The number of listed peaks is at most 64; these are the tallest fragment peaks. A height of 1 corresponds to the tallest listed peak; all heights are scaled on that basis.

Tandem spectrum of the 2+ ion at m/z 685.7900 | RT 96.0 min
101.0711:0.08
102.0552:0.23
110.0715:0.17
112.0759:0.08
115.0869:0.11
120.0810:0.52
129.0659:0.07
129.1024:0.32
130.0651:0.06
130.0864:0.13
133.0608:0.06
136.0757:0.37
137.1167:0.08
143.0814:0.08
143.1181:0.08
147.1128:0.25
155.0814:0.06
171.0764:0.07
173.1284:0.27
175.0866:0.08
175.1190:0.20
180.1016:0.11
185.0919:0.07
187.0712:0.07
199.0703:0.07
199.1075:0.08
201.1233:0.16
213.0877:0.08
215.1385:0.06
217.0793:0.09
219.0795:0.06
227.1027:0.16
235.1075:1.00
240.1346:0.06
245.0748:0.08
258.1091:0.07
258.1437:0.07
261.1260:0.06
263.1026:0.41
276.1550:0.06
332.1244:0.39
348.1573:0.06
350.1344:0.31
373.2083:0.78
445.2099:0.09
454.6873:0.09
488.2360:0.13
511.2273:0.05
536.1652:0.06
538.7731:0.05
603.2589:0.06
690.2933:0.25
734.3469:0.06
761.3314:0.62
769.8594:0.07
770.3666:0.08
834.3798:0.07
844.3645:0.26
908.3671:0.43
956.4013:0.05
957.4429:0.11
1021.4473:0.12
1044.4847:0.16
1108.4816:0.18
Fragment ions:
- 147.11: y1
- 276.16: y2
- 373.21: y3
- 488.24: y4
- 603.26: y5
- 690.29: y6
- 761.33: y7
- 908.37: y8
- 454.69: y8^2
- 1021.45: y9
- 511.23: y9^2
- 1108.48: y10
- 263.10: b2
- 350.13: b3
- 129.10: y1-H2O
- 130.09: y1-NH3
- 258.14: y2-H2O
- 844.36: y8-CH4SO
- 1044.48: y10-CH4SO
- 332.12: b3-H2O
- 445.21: b4-H2O
- 235.11: a2
- 173.13: internal-SL-CO
- 185.09: internal-DP-CO
- 199.11: internal-PE-CO
- 201.12: internal-SL
- 213.09: internal-DP
- 219.08: internal-M[Oxidation]A
- 227.10: internal-PE
- 261.13: internal-LM[Oxidation]
- 348.16: internal-SLM[Oxidation]
- 102.06: imm(E)
- 120.08: imm(F)
Top hit: DFSLM[Oxidation]ASDDPEK
Assignment confidence: almost certain, 99%
PTMs: oxidation on M5 | Molecular formula: C57H87N13O24S | Precursor mass error: -3.9 ppm | Protein: Arf-GAP with coiled-coil, ANK repeat and PH domain-containing protein 1 (ACAP1, Q15027) | Location: 718-729 | Order not shown by the fragments: D1-F2

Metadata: Sampled organism(s): Homo sapiens. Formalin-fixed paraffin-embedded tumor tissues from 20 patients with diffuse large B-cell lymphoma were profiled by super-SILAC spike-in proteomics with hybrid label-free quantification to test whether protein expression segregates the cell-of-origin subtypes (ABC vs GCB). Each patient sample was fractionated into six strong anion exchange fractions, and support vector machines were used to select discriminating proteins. The sample was digested using trypsin. Dissociation method: HCD.